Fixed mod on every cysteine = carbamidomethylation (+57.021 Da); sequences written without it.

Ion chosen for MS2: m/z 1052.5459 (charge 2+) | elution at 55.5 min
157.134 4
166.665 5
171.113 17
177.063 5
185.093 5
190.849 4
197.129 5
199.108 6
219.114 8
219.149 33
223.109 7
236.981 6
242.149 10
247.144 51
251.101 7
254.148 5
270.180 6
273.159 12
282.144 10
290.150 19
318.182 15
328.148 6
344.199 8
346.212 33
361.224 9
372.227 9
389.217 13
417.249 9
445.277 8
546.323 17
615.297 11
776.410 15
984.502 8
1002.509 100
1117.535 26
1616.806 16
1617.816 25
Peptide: FVVAAPTTSIDPETETGAGIK
How sure: highly likely, 90%
Competing matches: nothing close
Modifications: none | Elemental formula: C93H150N22O33 | Calculated monoisotopic mass: 2103.0736 Da | Precursor mass error: +1.7 ppm | Explained intensity: 72% | Bonds covered: 9 of 20 | Observed mass: 2103.077 Da | Order not shown by the fragments: F1-V2, P6-I10, P12-E13, T14-E15, G17-K21
Peaks accounted for:
157.134 4 none
166.665 5 none
171.113 17 int(VA)
177.063 5 none
185.093 5 none
190.849 4 none
197.129 5 none
199.108 6 int(PT)
219.114 8 none
219.149 33 a2
223.109 7 none
236.981 6 none
242.149 10 int(VAA)
247.144 51 b2
251.101 7 none
254.148 5 none
270.180 6 int(VVA)
273.159 12 none
282.144 10 none
290.150 19 none
318.182 15 none
328.148 6 int(PET)
344.199 8 none
346.212 33 b3
361.224 9 none
372.227 9 none
389.217 13 none
417.249 9 b4
445.277 8 y5
546.323 17 y6
615.297 11 int(PTTSID)
776.410 15 y8
984.502 8 y10-H2O
1002.509 100 y10
1117.535 26 y11
1616.806 16 y16
1617.816 25 y16 13C

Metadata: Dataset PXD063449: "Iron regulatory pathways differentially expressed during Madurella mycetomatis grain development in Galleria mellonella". The sample was prepared from Madurella mycetomatis. Conditions of this sample: strain: MM55; material: mycelia; treatment: iron limitation; time: 7 days; medium: iron-deplete yeast nitrogen base with glucose and glutamine, pH 6.5; extract: SDS lysate, FASP tryptic digest. The proteins had been digested by trypsin. Instrument: Q Exactive, HCD.